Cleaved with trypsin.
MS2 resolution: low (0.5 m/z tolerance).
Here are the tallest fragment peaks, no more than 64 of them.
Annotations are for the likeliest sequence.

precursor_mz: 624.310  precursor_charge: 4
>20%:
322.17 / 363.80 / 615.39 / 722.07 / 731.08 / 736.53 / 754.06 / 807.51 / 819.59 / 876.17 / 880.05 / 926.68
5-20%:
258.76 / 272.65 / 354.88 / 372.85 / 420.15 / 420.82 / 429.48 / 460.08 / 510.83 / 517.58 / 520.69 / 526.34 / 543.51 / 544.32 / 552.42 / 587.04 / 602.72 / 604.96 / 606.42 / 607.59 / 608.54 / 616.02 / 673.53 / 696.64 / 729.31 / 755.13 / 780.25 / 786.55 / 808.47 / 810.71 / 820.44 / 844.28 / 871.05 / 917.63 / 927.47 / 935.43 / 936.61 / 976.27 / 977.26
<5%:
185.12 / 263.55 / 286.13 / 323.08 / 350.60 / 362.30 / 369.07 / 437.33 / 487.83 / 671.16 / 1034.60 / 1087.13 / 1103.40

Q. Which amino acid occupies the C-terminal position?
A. R = arginine.

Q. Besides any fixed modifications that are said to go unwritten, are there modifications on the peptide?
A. Yes, report a heavy SILAC label on R21.

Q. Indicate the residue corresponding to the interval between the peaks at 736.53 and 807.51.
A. The separation is 70.98, consistent with alanine (A) at residue mass 71.04.

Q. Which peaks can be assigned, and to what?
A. 185.12 [y1+ +R[+10.0083]], 322.17 [y2+ +H], 437.33 [y3+ +D], 736.53 [y5+ +LW], 807.51 [y6+ +A], 935.43 [y7+ +Q], 1034.60 [y8+ +V], 754.06 [y12++], 819.59 [y13++ +M], 876.17 [y14++ +L], 926.68 [y15++ +T], 976.27 [y16++ +V], 786.55 [y20+++], 544.32 [b5+], 272.65 [b5++], 372.85 [b7++ +VT], 429.48 [b8++ +L], 1103.40 [b10+ +MD], 552.42 [b10++], 673.53 [b12++ +EI], 731.08 [b13++ +D], 780.25 [b14++ +V], 844.28 [b15++ +Q], 880.05 [b16++ +A], 587.04 [b16+++], 1087.13 [b19++ +LWD], 606.42 [y4-NH3+], 526.34 [b5-H2O+], 722.07 [b13-H2O++], 615.39 [a6+], 808.47 [y6+ isotope]

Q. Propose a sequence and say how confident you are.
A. HTAPHVTLMDEIDVQALWDHR[+10.0083]
Conf.: 0.99

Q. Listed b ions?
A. b5, b7, b8, b10, b12, b13, b14, b15, b16 and b19.

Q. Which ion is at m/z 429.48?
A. The signal at m/z 429.48 is annotated b8++: the first 8 residues (HTAPHVTL), charge 2+.